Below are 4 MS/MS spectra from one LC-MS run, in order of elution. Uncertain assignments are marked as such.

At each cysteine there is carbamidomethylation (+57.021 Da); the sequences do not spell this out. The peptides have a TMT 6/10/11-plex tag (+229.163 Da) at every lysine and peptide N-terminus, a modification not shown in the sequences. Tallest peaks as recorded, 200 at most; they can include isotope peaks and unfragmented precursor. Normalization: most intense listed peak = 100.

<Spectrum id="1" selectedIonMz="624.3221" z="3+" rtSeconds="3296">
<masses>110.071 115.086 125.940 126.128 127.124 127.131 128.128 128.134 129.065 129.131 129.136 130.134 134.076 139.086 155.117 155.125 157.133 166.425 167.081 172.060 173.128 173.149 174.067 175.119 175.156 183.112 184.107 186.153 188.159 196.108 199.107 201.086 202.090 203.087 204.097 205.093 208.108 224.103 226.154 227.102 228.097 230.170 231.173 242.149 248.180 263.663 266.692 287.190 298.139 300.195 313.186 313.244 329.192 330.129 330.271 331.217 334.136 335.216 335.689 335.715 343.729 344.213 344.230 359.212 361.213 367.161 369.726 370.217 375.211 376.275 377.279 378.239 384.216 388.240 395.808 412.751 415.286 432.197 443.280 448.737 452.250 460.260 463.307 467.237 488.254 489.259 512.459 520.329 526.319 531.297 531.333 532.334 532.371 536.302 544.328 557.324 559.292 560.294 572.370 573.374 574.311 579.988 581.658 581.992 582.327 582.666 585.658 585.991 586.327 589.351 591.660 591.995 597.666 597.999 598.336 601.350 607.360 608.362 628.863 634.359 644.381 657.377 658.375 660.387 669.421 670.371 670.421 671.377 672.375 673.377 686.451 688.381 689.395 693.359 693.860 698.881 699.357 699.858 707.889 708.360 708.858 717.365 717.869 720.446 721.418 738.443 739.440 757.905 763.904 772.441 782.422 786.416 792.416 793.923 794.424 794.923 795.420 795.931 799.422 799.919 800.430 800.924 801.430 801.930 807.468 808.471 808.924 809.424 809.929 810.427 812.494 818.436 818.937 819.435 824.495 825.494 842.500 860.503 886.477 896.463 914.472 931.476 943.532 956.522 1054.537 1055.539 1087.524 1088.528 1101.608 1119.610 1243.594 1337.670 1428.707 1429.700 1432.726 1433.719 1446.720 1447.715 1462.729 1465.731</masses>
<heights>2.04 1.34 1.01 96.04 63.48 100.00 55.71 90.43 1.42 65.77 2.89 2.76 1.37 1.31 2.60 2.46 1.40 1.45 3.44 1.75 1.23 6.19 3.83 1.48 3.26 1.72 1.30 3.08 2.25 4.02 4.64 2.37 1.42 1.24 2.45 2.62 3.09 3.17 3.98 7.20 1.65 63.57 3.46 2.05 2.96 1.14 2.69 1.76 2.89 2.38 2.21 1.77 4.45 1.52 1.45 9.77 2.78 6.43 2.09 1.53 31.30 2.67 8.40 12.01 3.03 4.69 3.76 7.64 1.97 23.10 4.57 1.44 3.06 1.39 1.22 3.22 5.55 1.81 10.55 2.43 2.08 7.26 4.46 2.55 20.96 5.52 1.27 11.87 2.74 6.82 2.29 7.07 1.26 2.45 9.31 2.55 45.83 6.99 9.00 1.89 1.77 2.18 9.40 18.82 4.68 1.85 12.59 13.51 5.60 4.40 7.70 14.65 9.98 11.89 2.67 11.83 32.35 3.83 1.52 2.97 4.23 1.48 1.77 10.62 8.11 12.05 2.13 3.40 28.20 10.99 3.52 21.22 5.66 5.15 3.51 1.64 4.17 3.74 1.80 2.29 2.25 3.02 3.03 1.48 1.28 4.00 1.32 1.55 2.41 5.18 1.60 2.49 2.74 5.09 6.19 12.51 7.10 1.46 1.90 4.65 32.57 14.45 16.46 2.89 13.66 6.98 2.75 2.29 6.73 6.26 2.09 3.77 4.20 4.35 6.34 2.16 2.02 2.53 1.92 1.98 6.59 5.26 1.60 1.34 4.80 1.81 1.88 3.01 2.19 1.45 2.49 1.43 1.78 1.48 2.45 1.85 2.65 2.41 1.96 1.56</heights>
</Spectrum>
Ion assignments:
376.275  y1 +K
532.371  y2 +R
266.692  y2^2
686.451  y4 +PG
343.729  y4^2
359.212  b1 +E
488.254  b2 +E
559.292  b3 +A
672.375  b4 +L
800.430  b5 +Q
931.476  b6 +M
572.370  y3-NH3
669.421  y4-NH3
335.216  y4-NH3^2
378.239  y5-H3PO4^2
842.500  y6-H3PO4
1101.608  y8-H3PO4
707.889  y11-H3PO4^2
782.422  b5-H2O
1087.524  b8-H3PO4
699.357  b11-H3PO4^2
331.217  a1
460.260  a2
531.297  a3
644.381  a4
772.441  a5
591.660  prec-H3PO4^3
313.186  internal-ALQ
230.170  whole tag
126.128  reporter
127.124  reporter
127.131  reporter
128.128  reporter
128.134  reporter
129.131  reporter
129.136  reporter
130.134  reporter
231.173  whole tag isotope
335.715  y4-NH3^2 isotope
344.230  y4^2 isotope
377.279  y1 isotope
489.259  b2 isotope
560.294  b3 isotope
573.374  y3-NH3 isotope
591.995  prec-H3PO4^3 isotope
670.421  y4-NH3 isotope
673.377  b4 isotope
699.858  b11-H3PO4^2 isotope
801.430  b5 isotope
Peptide call: EEALQMSS(+79.97)PGRK
Posterior probability: 0.70
Next best: EEALQMS(+79.97)SPGRK (prob. 0.30)
Source protein: Putative Polycomb group protein ASXL2 (ASXL2, Q76L83) | Location: 433-444

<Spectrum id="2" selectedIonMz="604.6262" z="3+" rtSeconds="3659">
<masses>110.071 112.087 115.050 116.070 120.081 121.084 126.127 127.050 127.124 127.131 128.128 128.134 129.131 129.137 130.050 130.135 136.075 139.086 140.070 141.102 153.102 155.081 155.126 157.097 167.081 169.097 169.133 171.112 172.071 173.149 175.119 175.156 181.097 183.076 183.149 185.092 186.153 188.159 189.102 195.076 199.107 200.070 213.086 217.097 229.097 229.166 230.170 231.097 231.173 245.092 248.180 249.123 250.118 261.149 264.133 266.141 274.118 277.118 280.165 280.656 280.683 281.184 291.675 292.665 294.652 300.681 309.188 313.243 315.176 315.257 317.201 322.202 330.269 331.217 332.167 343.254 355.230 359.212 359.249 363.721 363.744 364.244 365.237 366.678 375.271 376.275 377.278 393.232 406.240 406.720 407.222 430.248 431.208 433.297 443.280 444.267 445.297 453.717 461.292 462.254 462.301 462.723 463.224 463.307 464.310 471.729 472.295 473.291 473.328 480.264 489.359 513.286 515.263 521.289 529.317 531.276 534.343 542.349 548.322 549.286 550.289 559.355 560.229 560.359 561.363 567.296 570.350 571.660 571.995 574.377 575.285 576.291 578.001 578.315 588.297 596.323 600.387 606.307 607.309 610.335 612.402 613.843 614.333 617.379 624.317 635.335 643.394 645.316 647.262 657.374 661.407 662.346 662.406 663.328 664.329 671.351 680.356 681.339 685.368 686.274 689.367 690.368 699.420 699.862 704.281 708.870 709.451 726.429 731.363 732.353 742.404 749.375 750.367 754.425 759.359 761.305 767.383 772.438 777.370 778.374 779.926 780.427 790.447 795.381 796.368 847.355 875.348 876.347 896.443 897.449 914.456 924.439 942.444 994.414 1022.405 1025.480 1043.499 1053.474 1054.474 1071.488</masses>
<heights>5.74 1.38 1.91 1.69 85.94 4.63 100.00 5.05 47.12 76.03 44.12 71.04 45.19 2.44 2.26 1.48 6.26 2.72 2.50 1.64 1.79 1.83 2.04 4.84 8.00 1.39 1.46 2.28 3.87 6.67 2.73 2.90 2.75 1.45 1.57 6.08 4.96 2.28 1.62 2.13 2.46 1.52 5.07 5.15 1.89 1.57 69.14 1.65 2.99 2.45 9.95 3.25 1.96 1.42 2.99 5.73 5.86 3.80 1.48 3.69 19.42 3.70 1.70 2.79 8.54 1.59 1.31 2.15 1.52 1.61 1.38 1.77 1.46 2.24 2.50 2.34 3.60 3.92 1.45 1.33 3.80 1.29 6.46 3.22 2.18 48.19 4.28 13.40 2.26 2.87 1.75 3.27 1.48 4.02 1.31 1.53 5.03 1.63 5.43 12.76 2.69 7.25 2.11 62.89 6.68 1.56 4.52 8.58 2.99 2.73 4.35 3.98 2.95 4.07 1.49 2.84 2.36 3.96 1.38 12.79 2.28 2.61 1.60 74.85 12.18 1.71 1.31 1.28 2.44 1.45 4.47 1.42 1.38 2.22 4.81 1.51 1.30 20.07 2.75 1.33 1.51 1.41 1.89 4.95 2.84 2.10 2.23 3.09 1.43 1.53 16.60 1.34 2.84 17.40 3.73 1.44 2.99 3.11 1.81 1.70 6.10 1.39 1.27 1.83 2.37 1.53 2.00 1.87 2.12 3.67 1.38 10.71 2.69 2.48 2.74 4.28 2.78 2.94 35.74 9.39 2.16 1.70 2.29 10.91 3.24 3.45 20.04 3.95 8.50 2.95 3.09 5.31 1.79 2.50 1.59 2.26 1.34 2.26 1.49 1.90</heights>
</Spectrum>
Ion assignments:
376.275  y1 +K
463.307  y2 +S
560.359  y3 +P
280.683  y3^2
661.407  y4 +T
790.447  y5 +E
393.232  b1 +Y
480.264  b2 +S
647.262  b3 +S(+79.97)
704.281  b4 +G
761.305  b5 +G
875.348  b6 +N
359.249  y1-NH3
445.297  y2-H2O
542.349  y3-H2O
643.394  y4-H2O
322.202  y4-H2O^2
772.438  y5-H2O
462.254  b2-H2O
549.286  b3-H3PO4
606.307  b4-H3PO4
686.274  b4-H2O
663.328  b5-H3PO4
777.370  b6-H3PO4
924.439  b7-H3PO4
1053.474  b8-H3PO4
365.237  a1
847.355  a6
115.050  internal-GG
157.097  internal-PS-CO
167.081  internal-PS-H2O
171.112  internal-TP-CO
172.071  internal-GN
181.097  internal-TP-H2O
185.092  internal-PS
199.107  internal-TP
213.086  internal-ET-H2O
231.097  internal-ET
249.123  internal-FE-CO
277.118  internal-FE
120.081  imm. F
136.075  imm. Y
230.170  whole tag
126.127  reporter
127.124  reporter
127.131  reporter
128.128  reporter
128.134  reporter
129.131  reporter
129.137  reporter
130.135  reporter
121.084  imm. F isotope
231.173  whole tag isotope
281.184  y3^2 isotope
377.278  y1 isotope
464.310  y2 isotope
550.289  b3-H3PO4 isotope
561.363  y3 isotope
607.309  b4-H3PO4 isotope
662.406  y4 isotope
664.329  b5-H3PO4 isotope
778.374  b6-H3PO4 isotope
876.347  b6 isotope
1054.474  b8-H3PO4 isotope
Peptide call: YSS(+79.97)GGNFETPSK
Posterior probability: 0.85
Next best: YS(+79.97)SGGNFETPSK (prob. 0.15)
Precursor mass error: +1.3 ppm | Source protein: Occludin (OCLN, Q16625) | Location: 368-379

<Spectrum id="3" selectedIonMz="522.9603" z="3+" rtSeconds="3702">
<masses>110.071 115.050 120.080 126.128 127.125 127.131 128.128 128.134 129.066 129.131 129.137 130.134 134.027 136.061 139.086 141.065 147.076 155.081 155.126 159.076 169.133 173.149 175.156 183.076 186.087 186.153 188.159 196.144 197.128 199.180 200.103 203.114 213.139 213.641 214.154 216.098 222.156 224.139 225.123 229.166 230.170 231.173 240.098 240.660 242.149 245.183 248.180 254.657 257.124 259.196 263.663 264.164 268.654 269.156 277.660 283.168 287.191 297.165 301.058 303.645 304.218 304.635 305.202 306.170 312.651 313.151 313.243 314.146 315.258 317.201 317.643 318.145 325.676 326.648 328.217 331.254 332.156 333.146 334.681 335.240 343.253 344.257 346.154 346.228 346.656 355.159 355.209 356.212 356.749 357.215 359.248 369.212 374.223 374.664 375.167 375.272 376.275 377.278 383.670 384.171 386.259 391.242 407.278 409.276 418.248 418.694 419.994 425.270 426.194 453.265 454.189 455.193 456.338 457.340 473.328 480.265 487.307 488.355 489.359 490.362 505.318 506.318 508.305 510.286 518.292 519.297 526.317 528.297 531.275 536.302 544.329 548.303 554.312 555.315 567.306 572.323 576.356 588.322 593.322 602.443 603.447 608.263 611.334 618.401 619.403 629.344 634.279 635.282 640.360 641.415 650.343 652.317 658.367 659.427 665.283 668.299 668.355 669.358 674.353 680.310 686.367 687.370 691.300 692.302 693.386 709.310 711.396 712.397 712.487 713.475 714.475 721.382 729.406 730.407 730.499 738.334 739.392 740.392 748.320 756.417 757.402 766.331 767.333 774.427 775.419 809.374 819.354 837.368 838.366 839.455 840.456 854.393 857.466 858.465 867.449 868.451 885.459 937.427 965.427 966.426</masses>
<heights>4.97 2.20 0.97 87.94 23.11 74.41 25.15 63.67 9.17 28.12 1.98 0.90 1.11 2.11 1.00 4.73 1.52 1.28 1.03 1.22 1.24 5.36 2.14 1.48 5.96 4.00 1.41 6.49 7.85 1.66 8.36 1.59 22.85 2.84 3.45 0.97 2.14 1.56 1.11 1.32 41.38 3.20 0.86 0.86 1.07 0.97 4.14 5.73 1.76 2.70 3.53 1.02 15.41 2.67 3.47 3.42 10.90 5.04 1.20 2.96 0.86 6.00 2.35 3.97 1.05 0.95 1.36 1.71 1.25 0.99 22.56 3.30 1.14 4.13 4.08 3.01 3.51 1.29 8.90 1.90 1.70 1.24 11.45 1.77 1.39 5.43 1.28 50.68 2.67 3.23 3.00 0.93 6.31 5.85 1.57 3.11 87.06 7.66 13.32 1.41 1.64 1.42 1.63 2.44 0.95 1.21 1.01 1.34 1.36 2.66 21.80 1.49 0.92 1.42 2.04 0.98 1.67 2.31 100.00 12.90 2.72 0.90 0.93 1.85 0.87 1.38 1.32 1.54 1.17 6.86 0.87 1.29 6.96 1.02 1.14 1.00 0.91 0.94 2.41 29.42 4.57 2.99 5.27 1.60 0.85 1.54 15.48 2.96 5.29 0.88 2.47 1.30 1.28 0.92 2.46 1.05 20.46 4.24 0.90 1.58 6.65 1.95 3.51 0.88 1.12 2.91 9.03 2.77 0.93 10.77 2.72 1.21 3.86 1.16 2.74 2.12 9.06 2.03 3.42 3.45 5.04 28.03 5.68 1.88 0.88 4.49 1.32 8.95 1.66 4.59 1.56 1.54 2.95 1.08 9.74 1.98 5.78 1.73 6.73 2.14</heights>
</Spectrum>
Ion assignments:
376.275  y1 +K
489.359  y2 +L
245.183  y2^2
602.443  y3 +L
730.499  y4 +Q
287.191  b1 +G
454.189  b2 +S(+79.97)
709.310  b5 +PTG
766.331  b6 +G
837.368  b7 +A
965.427  b8 +Q
359.248  y1-NH3
712.487  y4-H2O
713.475  y4-NH3
356.212  b2-H3PO4
453.265  b3-H3PO4
554.312  b4-H3PO4
634.279  b4-H2O
611.334  b5-H3PO4
691.300  b5-H2O
668.355  b6-H3PO4
748.320  b6-H2O
739.392  b7-H3PO4
819.354  b7-H2O
867.449  b8-H3PO4
259.196  a1
426.194  a2
738.334  a6
809.374  a7
937.427  a8
115.050  internal-GG
129.066  internal-GA
141.065  internal-TG-H2O
159.076  internal-TG
186.087  internal-GGA
200.103  internal-AQ
214.154  internal-QL-CO
216.098  internal-TGG
242.149  internal-QL
257.124  internal-GAQ
313.151  internal-PTGG
314.146  internal-GGAQ
230.170  whole tag
126.128  reporter
127.125  reporter
127.131  reporter
128.128  reporter
128.134  reporter
129.131  reporter
129.137  reporter
130.134  reporter
231.173  whole tag isotope
357.215  b2-H3PO4 isotope
377.278  y1 isotope
455.193  b2 isotope
490.362  y2 isotope
555.315  b4-H3PO4 isotope
603.447  y3 isotope
635.282  b4-H2O isotope
669.358  b6-H3PO4 isotope
692.302  b5-H2O isotope
714.475  y4-NH3 isotope
740.392  b7-H3PO4 isotope
767.333  b6 isotope
838.366  b7 isotope
868.451  b8-H3PO4 isotope
966.426  b8 isotope
Peptide call: GS(+79.97)PTGGAQLLK
Posterior probability: 0.99
Precursor mass error: +0.4 ppm | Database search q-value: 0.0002 | Source protein: Ribosomal RNA processing protein 1 homolog B (RRP1B, Q14684) | Location: 512-522

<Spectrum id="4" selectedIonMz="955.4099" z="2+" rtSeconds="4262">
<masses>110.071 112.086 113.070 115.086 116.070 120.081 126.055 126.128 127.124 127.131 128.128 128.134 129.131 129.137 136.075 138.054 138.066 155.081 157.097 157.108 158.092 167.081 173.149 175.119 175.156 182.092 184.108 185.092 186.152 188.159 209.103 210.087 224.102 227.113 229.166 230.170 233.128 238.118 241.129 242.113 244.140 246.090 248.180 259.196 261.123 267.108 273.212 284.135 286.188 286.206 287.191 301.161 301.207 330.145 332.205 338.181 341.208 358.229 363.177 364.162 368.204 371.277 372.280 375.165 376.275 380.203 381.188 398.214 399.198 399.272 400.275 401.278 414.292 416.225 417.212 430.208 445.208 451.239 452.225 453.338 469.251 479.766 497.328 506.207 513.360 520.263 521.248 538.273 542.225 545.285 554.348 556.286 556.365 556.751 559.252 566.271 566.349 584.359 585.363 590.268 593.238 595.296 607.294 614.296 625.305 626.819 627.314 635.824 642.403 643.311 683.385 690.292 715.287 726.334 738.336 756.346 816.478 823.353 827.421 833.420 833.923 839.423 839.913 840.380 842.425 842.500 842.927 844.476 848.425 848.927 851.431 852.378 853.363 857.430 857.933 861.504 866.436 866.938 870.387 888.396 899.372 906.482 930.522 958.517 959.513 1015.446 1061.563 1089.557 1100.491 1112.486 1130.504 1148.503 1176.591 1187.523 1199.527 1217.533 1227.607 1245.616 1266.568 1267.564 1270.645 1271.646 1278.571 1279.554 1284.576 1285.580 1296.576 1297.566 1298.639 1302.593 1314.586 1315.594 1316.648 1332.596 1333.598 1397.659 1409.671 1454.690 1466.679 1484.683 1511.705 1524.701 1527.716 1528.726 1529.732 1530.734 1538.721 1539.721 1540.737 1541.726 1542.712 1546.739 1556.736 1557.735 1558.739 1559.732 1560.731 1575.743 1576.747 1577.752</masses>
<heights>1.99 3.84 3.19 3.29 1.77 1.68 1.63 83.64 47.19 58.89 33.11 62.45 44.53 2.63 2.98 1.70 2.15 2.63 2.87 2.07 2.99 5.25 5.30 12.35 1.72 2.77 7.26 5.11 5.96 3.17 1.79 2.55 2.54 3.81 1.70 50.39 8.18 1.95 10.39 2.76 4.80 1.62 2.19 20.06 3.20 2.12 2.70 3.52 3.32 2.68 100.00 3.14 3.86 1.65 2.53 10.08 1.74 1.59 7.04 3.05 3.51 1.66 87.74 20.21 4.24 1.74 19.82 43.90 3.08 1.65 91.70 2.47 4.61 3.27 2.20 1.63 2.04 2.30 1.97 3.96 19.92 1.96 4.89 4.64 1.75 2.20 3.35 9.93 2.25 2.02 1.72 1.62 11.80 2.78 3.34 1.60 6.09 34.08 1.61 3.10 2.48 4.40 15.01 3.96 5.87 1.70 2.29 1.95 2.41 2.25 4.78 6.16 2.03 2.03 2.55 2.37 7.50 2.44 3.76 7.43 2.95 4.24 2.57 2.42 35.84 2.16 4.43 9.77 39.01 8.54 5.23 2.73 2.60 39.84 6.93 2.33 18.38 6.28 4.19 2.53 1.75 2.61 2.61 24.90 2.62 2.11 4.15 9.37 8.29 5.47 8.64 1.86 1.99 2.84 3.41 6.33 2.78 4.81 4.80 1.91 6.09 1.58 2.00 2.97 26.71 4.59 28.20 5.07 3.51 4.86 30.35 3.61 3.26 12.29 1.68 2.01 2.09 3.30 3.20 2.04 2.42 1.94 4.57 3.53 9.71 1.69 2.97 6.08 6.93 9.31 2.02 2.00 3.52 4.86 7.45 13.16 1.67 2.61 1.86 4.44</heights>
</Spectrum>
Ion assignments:
175.119  y1 +R
287.191  b1 +G
400.275  b2 +L
497.328  b3 +P
584.359  b4 +S
844.476  b6 +PY
958.517  b7 +N
1089.557  b8 +M
1176.591  b9 +S
157.108  y1-H2O
158.092  y1-NH3
244.140  y2-H3PO4
301.161  y3-H3PO4
398.214  y4-H3PO4
469.251  y5-H3PO4
566.349  b4-H2O
1245.616  b10-H3PO4
1316.648  b11-H3PO4
259.196  a1
372.280  a2
556.365  a4
816.478  a6
930.522  a7
1061.563  a8
155.081  internal-PG
157.097  internal-PS-CO
167.081  internal-PS-H2O
185.092  internal-PS
233.128  internal-PY-CO
246.090  internal-NM
261.123  internal-PY
375.165  internal-PYN
445.208  internal-PSPY
506.207  internal-PYNM
559.252  internal-PSPYN
593.238  internal-PYNMS
690.292  internal-PSPYNM
112.086  imm. R-NH3
136.075  imm. Y
230.170  whole tag
126.128  reporter
127.124  reporter
127.131  reporter
128.128  reporter
128.134  reporter
129.131  reporter
129.137  reporter
401.278  b2 isotope
585.363  b4 isotope
959.513  b7 isotope
Peptide call: GLPSPYNMSS(+79.97)APGS(+79.97)R
Posterior probability: 0.65
Next best: GLPSPYNMS(+79.97)SAPGS(+79.97)R (prob. 0.35)
Source protein: Desmoplakin (DSP, P15924) | Location: 2812-2826

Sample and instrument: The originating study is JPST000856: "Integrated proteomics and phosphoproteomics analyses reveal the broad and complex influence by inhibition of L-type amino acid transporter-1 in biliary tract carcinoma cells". Species of origin: Homo sapiens. Recorded for this sample: strain: HuCCT1; material: biliary tract cancer cells; extract: IMAC phosphopeptide enrichment. The peptides come from proteins digested with trypsin. Spectra from Q Exactive.